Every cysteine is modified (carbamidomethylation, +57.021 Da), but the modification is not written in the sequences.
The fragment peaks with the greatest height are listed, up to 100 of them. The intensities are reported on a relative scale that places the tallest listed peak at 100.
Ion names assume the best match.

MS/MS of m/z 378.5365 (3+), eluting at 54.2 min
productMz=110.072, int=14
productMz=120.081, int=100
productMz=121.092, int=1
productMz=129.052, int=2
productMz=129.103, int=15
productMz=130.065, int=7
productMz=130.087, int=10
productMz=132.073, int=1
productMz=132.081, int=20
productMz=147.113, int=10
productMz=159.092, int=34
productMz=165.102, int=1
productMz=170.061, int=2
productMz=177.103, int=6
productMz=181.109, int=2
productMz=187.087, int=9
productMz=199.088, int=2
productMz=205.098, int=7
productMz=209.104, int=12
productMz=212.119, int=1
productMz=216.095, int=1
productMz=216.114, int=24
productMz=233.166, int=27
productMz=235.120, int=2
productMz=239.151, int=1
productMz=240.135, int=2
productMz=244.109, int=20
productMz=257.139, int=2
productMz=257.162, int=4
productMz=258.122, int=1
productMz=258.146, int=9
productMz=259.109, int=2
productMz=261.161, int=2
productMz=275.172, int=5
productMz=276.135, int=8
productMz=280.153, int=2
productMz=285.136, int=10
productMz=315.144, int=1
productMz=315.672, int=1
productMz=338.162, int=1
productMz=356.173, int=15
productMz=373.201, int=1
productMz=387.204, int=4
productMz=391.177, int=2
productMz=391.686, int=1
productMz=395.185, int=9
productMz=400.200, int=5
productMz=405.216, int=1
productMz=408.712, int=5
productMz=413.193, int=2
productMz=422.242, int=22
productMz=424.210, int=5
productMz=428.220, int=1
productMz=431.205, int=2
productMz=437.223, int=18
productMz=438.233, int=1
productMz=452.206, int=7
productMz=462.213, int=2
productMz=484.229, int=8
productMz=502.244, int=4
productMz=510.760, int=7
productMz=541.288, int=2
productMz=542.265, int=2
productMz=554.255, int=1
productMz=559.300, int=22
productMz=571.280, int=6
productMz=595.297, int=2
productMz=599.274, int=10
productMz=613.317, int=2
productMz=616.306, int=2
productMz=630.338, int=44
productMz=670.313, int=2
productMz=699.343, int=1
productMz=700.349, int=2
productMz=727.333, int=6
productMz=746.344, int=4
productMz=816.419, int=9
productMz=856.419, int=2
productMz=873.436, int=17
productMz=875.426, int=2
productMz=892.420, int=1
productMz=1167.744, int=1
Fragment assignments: 147.113 -> y1 +K, 275.172 -> y2 +Q, 422.242 -> y3 +F, 559.300 -> y4 +H, 280.153 -> y4(2+), 630.338 -> y5 +A, 315.672 -> y5(2+), 816.419 -> y6 +W, 408.712 -> y6(2+), 873.436 -> y7 +G, 437.223 -> y7(2+), 510.760 -> y8(2+) +F, 261.161 -> b2 +LF, 129.103 -> y1-H2O, 130.087 -> y1-NH3, 257.162 -> y2-H2O, 258.146 -> y2-NH3, 405.216 -> y3-NH3, 541.288 -> y4-H2O, 613.317 -> y5-NH3, 400.200 -> y6-NH3(2+), 856.419 -> y7-NH3, 502.244 -> y8-NH3(2+), 233.166 -> a2, 177.103 -> int FG-CO, 181.109 -> int AH-CO, 205.098 -> int FG, 209.104 -> int AH, 216.114 -> int GW-CO, 244.109 -> int GW, 257.139 -> int HF-CO, 258.122 -> int WA, 276.135 -> int FQ, 285.136 -> int HF, 315.144 -> int GWA, 356.173 -> int AHF, 391.177 -> int FGW, 395.185 -> int WAH, 413.193 -> int HFQ, 452.206 -> int GWAH, 462.213 -> int FGWA, 484.229 -> int AHFQ, 110.072 -> Imm-H, 120.081 -> Imm-F, 159.092 -> Imm-W
Assignment: LFGWAHFQK, 0.99
Calculated monoisotopic mass: 1132.5818 Da | Error: +5.2 ppm | Explained intensity: 83% | Bonds covered: 8 of 8 | Neutral mass: 1132.588 Da

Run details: Species: Homo sapiens. Precursors were fragmented using HCD.